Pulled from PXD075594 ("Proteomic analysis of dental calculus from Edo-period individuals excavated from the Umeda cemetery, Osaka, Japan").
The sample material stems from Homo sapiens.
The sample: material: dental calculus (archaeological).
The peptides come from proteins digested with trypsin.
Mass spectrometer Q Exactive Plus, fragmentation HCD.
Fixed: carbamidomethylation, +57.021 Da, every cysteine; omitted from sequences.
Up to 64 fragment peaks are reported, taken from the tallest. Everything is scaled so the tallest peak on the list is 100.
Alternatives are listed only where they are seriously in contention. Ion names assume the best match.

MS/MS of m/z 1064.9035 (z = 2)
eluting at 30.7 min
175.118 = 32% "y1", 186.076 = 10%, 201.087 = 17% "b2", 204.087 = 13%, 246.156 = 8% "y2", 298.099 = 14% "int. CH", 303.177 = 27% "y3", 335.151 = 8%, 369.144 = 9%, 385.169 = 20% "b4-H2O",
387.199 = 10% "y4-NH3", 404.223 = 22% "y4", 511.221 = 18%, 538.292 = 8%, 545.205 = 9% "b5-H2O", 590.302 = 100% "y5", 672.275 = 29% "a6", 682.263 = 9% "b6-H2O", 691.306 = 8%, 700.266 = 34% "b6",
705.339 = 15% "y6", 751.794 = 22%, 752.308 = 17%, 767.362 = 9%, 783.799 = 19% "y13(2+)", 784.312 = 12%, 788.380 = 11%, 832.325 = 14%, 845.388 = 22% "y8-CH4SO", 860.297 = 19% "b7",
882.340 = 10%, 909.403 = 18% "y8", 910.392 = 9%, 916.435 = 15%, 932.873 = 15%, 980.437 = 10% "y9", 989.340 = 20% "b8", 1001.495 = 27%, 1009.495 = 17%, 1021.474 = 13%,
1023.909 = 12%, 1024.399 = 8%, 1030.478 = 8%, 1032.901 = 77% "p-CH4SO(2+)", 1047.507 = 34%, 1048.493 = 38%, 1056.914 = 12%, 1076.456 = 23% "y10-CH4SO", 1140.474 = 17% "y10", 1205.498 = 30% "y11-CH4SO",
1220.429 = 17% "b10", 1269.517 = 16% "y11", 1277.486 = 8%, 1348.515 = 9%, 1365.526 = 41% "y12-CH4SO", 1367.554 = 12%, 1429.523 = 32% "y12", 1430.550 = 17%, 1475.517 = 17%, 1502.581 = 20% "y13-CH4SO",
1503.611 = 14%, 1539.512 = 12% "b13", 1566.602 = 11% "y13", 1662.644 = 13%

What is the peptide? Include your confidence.
#1 AETTCHCQ[Deamidated]CAGM[Oxidation]DWTGAR	99%

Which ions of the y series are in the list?
y1, y2, y3, y4, y5, y6, y8, y9, y10, y11, y12 and y13.

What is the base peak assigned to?
Ion: y5. m/z: 590.302. Corresponds to the last 5 residues (WTGAR), charge 1+.